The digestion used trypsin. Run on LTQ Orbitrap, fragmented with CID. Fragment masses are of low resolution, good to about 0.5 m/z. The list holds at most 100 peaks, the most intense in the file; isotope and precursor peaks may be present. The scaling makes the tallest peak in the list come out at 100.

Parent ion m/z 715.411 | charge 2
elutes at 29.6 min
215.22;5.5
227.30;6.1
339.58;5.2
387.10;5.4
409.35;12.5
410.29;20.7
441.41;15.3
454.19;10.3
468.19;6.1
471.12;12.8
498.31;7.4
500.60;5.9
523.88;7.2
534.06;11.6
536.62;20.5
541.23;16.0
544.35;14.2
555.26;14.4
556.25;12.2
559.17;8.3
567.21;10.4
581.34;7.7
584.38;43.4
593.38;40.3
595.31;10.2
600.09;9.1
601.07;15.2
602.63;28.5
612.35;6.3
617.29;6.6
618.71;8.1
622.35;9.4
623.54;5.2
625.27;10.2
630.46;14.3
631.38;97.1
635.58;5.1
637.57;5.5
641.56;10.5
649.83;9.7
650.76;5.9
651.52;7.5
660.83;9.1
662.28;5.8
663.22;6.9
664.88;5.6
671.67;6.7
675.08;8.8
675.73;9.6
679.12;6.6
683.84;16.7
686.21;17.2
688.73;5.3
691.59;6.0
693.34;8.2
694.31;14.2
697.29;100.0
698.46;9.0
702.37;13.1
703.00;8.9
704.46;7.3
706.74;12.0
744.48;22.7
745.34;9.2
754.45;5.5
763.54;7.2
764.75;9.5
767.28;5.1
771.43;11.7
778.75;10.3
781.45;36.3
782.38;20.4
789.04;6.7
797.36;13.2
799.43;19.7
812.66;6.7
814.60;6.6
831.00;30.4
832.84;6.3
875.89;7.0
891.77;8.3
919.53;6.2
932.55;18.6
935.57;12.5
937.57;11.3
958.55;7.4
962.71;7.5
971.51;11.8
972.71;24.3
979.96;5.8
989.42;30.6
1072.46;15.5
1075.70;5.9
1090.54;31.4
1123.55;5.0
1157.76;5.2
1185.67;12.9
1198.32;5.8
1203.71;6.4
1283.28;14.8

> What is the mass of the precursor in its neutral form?
1428.807 Da, found by subtracting 1.00728 from the m/z and multiplying the difference by 2.

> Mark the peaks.
534.06  y4
631.38  y5 +P
744.48  y6 +L
932.55  y8 +TS
989.42  y9 +G
1090.54  y10 +T
1203.71  y11 +I
602.63  y11^2
227.30  b2 +II
441.41  b4 +IT
498.31  b5 +G
686.21  b7 +TS
799.43  b8 +L
971.51  y9-H2O
1072.46  y10-H2O
1185.67  y11-H2O
593.38  y11-H2O^2
581.34  b6-H2O
781.45  b8-H2O
745.34  y6 isotope
782.38  b8-H2O isotope

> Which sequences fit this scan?
IIITGTSLPQC[Carbamidomethyl]VK
Est. probability: 99%